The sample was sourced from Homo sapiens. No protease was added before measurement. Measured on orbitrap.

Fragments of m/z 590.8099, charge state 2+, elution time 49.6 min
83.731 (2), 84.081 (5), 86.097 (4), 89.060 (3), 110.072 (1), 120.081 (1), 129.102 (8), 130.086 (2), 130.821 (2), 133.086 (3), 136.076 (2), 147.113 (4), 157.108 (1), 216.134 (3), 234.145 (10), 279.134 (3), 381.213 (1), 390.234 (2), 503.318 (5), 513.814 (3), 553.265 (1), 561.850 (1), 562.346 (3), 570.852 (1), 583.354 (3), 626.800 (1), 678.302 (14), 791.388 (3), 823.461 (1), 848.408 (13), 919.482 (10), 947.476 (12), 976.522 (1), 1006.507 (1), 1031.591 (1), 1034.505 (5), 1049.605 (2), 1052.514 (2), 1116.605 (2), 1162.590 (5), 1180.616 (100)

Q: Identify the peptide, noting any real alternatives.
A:
#1 RMFQDIGVSK: confident

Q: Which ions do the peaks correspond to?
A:
| m/z | ion |
|---|---|
| 1180.616 | precursor |
| 678.302 | b5 |
| 848.408 | b7 |
| 947.476 | b8 |
| 919.482 | a8 |
| 234.145 | y2 |
| 129.102 | y1-H2O |
| 503.318 | y5 |
| 84.081 | imm K-NH3 |
| 1034.505 | b9 |
| 147.113 | y1 |
| 86.097 | imm L/I |
| 791.388 | b6 |
| 216.134 | y2-H2O |
| 130.086 | y1-NH3 |
| 390.234 | y4 |
| 120.081 | imm F |
| 1006.507 | y9-H2O |

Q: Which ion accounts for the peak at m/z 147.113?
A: m/z 147.113 represents y1, namely the last residue (K), charge 1+.

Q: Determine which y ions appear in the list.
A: y1, y2, y4 and y5.